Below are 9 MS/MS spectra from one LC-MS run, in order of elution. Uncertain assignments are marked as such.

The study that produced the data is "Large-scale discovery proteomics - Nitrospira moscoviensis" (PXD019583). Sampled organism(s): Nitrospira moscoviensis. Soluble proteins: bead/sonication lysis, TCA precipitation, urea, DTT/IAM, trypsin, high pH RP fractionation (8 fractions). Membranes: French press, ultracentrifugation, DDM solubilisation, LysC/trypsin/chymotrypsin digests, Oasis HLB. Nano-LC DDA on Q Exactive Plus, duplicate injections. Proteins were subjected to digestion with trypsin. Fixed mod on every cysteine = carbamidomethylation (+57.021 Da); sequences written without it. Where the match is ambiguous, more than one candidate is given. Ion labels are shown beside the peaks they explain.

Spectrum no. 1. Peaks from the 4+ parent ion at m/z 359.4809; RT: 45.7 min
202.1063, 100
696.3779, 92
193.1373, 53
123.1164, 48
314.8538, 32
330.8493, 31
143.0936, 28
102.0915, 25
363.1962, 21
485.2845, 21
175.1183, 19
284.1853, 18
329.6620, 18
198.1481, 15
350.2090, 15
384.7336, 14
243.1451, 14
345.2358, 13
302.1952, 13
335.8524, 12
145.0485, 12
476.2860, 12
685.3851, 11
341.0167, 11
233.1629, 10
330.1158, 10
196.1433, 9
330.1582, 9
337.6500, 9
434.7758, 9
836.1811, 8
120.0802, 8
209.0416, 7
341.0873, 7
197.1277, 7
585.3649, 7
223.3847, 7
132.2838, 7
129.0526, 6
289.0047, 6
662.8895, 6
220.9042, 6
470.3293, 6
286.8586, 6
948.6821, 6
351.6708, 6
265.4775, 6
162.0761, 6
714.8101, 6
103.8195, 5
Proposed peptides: no peptide assigned

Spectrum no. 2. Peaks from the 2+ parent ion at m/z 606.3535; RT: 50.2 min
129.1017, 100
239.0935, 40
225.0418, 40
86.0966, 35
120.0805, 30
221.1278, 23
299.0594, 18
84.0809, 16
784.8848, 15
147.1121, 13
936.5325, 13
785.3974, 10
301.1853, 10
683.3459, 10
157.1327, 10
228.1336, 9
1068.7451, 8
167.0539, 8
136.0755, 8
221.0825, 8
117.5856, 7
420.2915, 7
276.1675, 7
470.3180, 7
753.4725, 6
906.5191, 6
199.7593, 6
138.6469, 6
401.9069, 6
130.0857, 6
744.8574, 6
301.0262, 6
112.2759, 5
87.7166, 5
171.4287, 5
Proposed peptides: unknown

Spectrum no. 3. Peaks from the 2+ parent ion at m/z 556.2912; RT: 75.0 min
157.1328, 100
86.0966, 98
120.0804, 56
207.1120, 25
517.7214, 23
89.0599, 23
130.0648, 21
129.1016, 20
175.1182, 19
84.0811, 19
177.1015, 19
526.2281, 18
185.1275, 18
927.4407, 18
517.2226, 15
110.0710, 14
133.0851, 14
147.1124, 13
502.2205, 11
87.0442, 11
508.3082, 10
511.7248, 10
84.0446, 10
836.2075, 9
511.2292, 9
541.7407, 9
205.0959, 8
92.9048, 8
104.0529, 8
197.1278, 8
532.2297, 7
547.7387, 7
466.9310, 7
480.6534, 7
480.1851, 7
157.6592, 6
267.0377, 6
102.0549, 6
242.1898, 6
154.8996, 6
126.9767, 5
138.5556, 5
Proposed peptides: no peptide assigned

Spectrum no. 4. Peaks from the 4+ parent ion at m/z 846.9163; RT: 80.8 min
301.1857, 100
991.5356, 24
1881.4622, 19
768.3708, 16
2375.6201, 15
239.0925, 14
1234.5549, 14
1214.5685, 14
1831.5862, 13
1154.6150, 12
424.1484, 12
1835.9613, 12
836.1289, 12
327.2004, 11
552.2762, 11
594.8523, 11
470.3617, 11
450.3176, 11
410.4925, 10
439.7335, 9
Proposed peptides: unidentified

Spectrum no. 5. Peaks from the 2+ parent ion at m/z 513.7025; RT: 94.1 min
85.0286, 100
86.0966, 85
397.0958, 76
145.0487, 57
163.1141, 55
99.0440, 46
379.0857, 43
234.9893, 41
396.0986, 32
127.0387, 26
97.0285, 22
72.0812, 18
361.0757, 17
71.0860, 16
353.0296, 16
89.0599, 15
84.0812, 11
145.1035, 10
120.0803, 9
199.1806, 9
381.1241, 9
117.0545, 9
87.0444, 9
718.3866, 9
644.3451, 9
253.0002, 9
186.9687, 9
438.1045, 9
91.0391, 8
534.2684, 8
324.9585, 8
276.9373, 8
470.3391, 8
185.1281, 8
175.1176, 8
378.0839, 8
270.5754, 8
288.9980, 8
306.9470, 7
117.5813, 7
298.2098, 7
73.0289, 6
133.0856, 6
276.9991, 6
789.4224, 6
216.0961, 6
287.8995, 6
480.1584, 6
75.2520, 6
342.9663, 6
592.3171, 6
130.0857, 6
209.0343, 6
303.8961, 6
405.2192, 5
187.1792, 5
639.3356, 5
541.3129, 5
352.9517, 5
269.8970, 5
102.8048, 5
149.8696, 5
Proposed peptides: no peptide assigned

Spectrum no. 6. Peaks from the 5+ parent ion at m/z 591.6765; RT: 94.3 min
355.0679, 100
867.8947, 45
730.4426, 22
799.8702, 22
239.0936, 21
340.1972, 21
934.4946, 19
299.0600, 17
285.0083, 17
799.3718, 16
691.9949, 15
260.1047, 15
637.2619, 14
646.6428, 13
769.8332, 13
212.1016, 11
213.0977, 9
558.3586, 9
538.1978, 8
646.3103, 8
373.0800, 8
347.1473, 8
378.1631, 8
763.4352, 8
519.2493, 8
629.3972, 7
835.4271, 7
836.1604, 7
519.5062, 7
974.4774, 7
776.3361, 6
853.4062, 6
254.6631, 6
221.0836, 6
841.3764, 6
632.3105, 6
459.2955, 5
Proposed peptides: none found

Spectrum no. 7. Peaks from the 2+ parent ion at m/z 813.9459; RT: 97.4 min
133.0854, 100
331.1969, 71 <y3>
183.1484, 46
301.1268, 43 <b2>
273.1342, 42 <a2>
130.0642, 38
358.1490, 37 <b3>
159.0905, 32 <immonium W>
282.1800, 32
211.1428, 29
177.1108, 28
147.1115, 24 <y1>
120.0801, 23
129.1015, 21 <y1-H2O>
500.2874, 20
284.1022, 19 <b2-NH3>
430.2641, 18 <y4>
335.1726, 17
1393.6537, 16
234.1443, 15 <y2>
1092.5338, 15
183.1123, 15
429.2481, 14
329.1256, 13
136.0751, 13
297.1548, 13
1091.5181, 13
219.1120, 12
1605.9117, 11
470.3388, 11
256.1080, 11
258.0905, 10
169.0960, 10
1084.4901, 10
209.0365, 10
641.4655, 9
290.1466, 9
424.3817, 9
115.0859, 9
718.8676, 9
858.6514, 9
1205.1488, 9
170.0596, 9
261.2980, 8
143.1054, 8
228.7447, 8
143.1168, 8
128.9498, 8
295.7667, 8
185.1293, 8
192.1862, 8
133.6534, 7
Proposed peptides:
1. NWGLGSDGILALVPSK (probable)

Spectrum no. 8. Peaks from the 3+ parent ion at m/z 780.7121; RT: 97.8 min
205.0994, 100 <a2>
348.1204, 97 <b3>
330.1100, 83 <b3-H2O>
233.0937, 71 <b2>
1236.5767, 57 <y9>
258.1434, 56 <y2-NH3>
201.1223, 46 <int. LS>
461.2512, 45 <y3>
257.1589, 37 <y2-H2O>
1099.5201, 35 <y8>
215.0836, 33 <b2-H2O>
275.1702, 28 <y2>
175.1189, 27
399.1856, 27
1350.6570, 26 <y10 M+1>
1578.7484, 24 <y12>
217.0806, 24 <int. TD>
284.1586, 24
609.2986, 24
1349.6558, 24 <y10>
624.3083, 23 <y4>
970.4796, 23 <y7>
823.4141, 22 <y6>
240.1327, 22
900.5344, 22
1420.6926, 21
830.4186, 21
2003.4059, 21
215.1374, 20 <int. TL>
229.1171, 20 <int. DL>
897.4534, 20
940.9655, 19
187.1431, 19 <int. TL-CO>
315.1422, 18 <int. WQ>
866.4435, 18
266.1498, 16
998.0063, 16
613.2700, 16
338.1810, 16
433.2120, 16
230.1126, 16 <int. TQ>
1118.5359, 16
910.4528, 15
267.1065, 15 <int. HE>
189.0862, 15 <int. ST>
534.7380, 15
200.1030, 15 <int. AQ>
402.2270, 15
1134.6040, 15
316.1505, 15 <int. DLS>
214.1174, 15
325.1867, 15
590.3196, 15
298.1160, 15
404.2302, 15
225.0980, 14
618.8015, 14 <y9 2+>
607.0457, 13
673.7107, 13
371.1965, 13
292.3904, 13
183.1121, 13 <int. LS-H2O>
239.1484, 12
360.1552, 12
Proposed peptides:
1. MTDLSTLTQLHEFAQYWQK (secure)

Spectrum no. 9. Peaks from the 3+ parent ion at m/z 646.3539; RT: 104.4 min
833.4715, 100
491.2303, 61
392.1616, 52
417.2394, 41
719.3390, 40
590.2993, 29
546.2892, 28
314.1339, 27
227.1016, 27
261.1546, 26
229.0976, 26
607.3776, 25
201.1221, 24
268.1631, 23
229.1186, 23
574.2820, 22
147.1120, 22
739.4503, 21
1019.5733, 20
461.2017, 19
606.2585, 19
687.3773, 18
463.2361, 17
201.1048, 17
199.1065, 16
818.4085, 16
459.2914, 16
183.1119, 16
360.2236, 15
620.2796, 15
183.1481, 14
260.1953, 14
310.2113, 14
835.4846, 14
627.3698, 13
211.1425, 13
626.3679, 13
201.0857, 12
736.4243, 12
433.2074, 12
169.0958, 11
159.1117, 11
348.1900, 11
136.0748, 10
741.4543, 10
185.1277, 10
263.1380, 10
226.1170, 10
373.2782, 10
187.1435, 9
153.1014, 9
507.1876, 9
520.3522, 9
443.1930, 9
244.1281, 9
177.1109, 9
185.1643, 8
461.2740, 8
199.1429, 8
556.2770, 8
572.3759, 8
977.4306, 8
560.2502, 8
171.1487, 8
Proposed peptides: not identified